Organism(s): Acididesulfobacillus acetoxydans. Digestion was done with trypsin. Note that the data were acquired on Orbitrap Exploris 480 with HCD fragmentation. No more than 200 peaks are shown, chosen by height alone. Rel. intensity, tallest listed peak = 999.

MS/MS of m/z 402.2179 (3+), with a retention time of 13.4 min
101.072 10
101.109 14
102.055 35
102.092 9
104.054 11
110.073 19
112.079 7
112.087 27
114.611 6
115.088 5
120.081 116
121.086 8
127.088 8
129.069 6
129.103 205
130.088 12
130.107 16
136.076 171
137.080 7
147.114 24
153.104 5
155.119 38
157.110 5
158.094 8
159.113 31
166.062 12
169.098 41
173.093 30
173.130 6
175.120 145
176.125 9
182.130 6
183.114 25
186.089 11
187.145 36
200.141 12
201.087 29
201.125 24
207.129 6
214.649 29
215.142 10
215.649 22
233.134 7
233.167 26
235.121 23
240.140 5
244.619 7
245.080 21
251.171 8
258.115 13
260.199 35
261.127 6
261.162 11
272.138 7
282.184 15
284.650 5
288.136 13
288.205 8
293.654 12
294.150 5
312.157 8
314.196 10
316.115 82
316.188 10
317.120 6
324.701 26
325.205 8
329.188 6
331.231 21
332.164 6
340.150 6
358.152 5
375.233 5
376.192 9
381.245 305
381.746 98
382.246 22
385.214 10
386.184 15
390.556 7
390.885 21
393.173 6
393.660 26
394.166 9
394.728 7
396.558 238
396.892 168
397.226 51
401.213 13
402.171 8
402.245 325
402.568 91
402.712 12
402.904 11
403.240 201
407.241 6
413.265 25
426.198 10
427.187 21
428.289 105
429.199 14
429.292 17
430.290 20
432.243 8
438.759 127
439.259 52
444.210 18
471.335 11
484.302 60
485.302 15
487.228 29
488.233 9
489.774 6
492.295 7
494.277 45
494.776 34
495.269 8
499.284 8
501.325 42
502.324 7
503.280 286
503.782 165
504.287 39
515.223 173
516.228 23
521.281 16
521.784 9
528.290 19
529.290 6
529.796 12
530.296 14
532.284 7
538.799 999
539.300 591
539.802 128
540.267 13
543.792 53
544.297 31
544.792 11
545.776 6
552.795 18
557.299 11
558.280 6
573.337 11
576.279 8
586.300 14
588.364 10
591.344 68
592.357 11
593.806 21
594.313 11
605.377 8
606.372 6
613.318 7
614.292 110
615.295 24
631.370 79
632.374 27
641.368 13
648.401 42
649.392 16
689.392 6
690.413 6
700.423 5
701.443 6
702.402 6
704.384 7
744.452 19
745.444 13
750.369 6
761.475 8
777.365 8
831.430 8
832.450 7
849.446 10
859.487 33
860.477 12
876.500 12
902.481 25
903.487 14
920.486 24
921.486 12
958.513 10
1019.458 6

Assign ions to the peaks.
129.103 (y1-H2O), 515.223 (b4), 136.076 (immonium Y), 614.292 (b5), 428.289 (y4), 102.055 (immonium E), 260.199 (y2), 487.228 (a4), 214.649 (y4++), 112.087 (immonium R-NH3), 147.114 (y1), 615.295 (b5 iso1), 516.228 (b4 iso1), 429.292 (y4 iso1), 130.107 (y1-H2O iso1), 386.184 (b3), 101.109 (immonium K), 429.199 (b7-NH3++), 586.300 (a5), 258.115 (b4++), 130.088 (y1-NH3), 488.233 (a4 iso1), 777.365 (b6), 137.080 (immonium Y iso1), 272.138 (b2)

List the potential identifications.
DRNEVYPALK
How sure: very strong
Likely co-fragmented peptide: KAEDIFAVRR [z=3] - 175.120 (y1), 200.141 (b2), 430.290 (y3), 444.210 (b4), 501.325 (y4), 557.299 (b5), 648.401 (y5)